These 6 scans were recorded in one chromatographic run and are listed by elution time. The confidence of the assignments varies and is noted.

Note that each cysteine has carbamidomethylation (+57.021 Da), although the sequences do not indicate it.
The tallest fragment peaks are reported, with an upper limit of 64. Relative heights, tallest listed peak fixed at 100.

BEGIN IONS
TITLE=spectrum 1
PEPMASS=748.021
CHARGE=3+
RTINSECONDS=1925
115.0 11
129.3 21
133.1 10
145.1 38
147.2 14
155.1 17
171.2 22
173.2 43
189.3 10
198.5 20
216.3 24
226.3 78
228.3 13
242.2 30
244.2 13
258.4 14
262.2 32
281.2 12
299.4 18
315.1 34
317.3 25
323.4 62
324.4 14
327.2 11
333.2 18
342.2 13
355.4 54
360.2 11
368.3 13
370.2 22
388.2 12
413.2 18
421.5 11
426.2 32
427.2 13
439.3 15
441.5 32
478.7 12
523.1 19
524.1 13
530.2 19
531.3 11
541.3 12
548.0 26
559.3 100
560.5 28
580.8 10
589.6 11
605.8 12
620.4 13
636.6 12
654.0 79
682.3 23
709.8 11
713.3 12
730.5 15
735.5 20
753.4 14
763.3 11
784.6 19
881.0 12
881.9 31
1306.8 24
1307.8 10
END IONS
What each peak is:
147.2 → y1
262.2 → y2
559.3 → y5
784.6 → y7
441.5 → y8 2+
1306.8 → y12
654.0 → y12 2+
173.2 → b2
317.3 → b4
388.2 → b5
580.8 → b12 2+
129.3 → y1-H2O
244.2 → y2-H2O
242.2 → b3-H2O
370.2 → b5-H2O
145.1 → a2
541.3 → y5-H2O or y10 2+
881.9 → y8 or b18-H2O 2+
560.5 → y5 13C
1307.8 → y12 13C
First choice: ATSGACTASQPQEAPPKPAEDK with an M+1 precursor (90%)

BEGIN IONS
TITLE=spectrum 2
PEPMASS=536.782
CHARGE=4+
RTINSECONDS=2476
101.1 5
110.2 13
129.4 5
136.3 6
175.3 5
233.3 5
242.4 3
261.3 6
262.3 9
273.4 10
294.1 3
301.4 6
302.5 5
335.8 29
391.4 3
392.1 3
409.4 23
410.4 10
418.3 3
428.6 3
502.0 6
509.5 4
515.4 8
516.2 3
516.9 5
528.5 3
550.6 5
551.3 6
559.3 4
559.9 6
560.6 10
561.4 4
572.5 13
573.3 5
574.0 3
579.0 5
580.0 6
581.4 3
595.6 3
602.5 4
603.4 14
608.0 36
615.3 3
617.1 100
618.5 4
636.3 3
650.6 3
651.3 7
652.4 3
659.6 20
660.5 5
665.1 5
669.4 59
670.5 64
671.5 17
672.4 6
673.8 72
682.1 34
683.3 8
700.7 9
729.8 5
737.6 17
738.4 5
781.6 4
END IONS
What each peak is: -
First choice: not identified

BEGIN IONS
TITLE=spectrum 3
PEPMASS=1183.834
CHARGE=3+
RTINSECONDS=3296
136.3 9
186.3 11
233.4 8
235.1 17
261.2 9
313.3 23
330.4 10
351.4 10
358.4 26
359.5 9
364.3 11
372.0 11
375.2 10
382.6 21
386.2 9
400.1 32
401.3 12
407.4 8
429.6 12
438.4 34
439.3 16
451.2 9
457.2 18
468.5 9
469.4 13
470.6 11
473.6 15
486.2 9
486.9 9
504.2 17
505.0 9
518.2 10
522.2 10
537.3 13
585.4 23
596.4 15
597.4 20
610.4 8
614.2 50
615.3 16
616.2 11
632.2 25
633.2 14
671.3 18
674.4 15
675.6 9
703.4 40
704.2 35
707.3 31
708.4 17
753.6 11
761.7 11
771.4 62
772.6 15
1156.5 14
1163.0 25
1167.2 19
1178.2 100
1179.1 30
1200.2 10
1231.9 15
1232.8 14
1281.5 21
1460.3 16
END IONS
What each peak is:
351.4 → y3
438.4 → y4
537.3 → y5
674.4 → y6
771.4 → y7
703.4 → y13 2+
1167.2 → y22 2+
504.2 → b6
632.2 → b7
400.1 → b5-NH3
614.2 → b7-H2O
486.2 → b6-H2O or y9 2+
136.3 → Imm-Y
401.3 → b5-NH3 13C
772.6 → y7 13C
First choice: QGSGSSQPMEVQEGYGFGSDDPYSSAEPHVSGM(+15.99)K with an M+1 precursor (75%); QGSGSSQPMEVQ(+0.98)EGYGFGSDDPYSSAEPHVSGM(+15.99)K (10%)
The 1 Da shift has two readings: isotope or deamidation.

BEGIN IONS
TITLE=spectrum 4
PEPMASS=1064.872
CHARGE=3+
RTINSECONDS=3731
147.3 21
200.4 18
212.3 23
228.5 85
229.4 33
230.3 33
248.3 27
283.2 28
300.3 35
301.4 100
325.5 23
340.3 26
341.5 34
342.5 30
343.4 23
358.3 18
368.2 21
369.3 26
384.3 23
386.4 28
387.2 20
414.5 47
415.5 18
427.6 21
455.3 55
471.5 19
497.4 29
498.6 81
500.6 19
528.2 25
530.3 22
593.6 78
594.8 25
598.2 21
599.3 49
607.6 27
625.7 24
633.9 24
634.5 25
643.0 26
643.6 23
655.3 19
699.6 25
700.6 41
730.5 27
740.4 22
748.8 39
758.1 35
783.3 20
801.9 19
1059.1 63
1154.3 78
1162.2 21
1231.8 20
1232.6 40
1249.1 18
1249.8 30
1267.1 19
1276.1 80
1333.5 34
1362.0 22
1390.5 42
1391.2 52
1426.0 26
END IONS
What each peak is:
147.3 → y1
248.3 → y2
498.6 → y4
599.3 → y5
300.3 → y5 2+
700.6 → y6
801.9 → y7
414.5 → b5
471.5 → b6
643.6 → b8
730.5 → b9
748.8 → b17-H2O 2+
386.4 → a5
500.6 → b12 2+ or a7
1231.8 → y24 2+ or y12-NH3
415.5 → b5 13C
First choice: IDGGAGGDSGVLLTAQTITSESASTTTTTHITK with an M+1 precursor (75%); IDGGAGGDSGVLLTAQ(+0.98)TITSESASTTTTTHITK (10%)
The 1 Da shift has two readings: isotope or deamidation.

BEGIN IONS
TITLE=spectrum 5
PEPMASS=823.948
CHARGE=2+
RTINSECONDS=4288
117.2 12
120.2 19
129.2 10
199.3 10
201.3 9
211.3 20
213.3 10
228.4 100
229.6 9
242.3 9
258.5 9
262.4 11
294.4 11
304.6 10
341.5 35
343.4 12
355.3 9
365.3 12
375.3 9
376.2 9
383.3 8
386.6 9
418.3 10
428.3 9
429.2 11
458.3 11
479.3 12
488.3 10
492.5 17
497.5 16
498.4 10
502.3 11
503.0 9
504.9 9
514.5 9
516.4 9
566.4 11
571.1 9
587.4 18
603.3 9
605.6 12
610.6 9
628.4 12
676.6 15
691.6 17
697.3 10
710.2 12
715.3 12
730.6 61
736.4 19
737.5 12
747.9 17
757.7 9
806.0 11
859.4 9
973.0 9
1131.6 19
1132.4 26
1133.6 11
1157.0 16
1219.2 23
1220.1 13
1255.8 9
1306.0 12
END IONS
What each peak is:
488.3 → y4
736.4 → y6
1306.0 → y12
710.2 → y13 2+
228.4 → b2
341.5 → b3
428.3 → b4
211.3 → b2-NH3
497.5 → b5-H2O
120.2 → Imm-F
First choice: VQLSSPGQLFTALER with an M+1 precursor (90%)

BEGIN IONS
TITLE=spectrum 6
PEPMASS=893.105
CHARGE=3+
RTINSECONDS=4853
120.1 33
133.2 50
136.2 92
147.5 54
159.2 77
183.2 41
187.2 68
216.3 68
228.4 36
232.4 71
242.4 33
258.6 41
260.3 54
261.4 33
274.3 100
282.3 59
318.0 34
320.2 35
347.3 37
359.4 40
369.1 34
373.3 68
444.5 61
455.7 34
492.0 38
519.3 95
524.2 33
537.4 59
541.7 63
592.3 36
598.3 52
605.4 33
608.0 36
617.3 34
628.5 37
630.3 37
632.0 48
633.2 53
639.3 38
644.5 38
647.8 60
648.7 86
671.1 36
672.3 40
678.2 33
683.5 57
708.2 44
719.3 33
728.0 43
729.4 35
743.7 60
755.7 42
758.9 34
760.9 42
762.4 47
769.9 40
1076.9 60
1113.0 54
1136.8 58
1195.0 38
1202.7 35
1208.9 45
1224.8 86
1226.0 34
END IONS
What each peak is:
147.5 → y1
260.3 → y2
359.4 → y3
519.3 → y4
1224.8 → y10
187.2 → b2
492.0 → b8 2+
678.2 → b11 2+
242.4 → y2-H2O
159.2 → a2
120.1 → Imm-F
136.2 → Imm-Y
1226.0 → y10 13C
First choice: SVMDKEYEVLCVSQ(+0.98)FTLQCVLK (40%); SVMDKEYEVLCVSQFTLQCVLK with an M+1 precursor (25%); SVMDKEYEVLCVSQFTLQ(+0.98)CVLK (20%)

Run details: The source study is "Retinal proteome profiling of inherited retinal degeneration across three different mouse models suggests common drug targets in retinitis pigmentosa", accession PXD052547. Organism: Mus musculus. Sample details: material: retina; genotype: RhoP23H/WT heterozygous; health: retinitis pigmentosa model (autosomal dominant). The sample was digested using trypsin. Fragmentation by HCD; spectra measured on Orbitrap Fusion Lumos. Fragment masses are of low resolution, good to about 0.5 m/z.